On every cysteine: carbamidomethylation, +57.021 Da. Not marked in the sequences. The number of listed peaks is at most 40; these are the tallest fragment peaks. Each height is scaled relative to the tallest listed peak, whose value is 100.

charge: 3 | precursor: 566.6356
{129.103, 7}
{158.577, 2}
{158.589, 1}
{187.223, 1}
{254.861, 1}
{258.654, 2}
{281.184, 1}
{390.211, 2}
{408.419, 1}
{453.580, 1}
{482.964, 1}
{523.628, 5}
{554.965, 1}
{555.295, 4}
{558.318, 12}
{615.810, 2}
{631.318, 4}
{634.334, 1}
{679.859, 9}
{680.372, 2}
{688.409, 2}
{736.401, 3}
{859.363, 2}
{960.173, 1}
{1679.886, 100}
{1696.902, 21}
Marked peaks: 390.211 -> y3 | 688.409 -> y6 | 615.810 -> y11^2+ | 679.859 -> y12^2+ | 736.401 -> y13^2+
Ranked matches:
1) EPIKNEANNGLKNTR [90%]
Modifications: none
Intensity explained: 9%
Species: Escherichia coli
Order not fixed by the main ion series: E1-P2, N5-N9, G10-K12, N13-R15

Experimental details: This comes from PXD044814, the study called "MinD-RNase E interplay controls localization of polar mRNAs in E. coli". The sample is from Escherichia coli. Recorded for this sample: strain: chi1488 (minicell-producing); material: minicells (cell poles); extract: anti-GFP pull-down of MS2-GFP-bound RNA, on-bead tryptic digest. Enzyme: trypsin. The data come from Q Exactive Plus. Fragment m/z values are singly charged equivalents where a charge could be assigned, and as recorded otherwise.